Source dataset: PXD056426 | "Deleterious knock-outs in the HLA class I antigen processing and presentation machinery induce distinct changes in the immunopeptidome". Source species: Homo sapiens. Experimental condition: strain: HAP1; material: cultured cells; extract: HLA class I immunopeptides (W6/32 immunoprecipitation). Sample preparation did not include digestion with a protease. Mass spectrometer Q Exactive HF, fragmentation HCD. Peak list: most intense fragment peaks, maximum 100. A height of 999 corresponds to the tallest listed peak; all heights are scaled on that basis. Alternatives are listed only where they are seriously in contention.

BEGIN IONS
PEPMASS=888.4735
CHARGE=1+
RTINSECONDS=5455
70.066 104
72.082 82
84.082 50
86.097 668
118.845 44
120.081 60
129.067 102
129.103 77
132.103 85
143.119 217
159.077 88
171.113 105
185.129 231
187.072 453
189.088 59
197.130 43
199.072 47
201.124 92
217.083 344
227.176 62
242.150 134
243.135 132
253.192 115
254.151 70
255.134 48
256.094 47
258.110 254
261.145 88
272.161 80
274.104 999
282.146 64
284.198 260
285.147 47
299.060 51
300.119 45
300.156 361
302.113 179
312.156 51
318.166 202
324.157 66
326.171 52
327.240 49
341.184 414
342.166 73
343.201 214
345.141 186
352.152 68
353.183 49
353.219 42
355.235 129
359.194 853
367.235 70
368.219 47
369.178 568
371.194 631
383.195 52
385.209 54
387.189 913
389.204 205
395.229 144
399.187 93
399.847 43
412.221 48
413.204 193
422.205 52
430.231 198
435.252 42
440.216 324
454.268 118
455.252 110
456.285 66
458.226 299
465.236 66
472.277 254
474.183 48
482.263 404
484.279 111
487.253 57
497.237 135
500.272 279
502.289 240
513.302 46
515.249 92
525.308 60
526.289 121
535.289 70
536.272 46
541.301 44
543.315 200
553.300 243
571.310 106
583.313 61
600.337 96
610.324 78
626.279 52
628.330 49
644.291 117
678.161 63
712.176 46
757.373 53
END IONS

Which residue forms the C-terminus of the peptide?
Leucine or isoleucine (L/I)

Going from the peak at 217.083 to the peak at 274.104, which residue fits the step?
Measured gap 57.021 versus residue mass 57.021: a match to glycine (G).

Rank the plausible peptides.
SEGILAGEL
ID confidence: 99%

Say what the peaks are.
ion	m/z
b3	274.104
b4	387.189
a4	359.194
imm. L/I	86.097
y4-H2O	371.194
b4-H2O	369.178
b5-H2O	482.263
y3-H2O	300.156
b2	217.083
b5	500.272
int. GIL	284.198
int. AGE	258.110
a5	472.277
b6-H2O	553.300
y5	502.289
y4	389.204
y3	318.166
a6	543.315
int. LAG	242.150
y2-H2O	243.135
int. GILA	355.235
y5-H2O	484.279
b6	571.310
a7	600.337
y2	261.145
y1	132.103
b7-H2O	610.324
a2	189.088
b8	757.373
b7	628.330